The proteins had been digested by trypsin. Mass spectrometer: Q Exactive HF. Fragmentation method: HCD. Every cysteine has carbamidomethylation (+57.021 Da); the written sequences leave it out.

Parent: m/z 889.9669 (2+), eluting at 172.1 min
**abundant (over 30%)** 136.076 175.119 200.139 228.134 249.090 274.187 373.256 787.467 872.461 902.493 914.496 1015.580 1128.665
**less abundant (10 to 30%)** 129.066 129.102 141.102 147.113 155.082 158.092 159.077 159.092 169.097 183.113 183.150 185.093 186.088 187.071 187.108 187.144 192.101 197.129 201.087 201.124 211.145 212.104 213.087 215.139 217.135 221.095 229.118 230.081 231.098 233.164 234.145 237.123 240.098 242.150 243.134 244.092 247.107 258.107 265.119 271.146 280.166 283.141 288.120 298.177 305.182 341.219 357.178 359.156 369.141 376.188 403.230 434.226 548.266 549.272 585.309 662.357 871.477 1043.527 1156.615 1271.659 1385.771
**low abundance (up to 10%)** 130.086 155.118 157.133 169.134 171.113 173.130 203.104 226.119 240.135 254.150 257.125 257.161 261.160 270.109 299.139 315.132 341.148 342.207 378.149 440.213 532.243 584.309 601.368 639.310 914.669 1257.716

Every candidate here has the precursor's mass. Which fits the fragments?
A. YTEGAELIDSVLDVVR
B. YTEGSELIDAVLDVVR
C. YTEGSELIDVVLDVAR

YTEGAELIDSVLDVVR, choice A.

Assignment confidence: 99%
Ion assignments: y1 at 175.119; y2 at 274.187; y3 at 373.256; y5 at 601.368; y7 at 787.467; y8 at 902.493; y9 at 1015.580; y10 at 1128.665; y11 at 1257.716; y13 at 1385.771; b2 at 265.119; y1-NH3 at 158.092; y2-NH3 at 257.161; b2-H2O at 247.107; a2 at 237.123; int(EGA-H2O) at 240.098; int(EGA) at 258.107; int(TEG-H2O) at 270.109; int(TEG) at 288.120; int(TEGA) at 359.156; imm(Y) at 136.076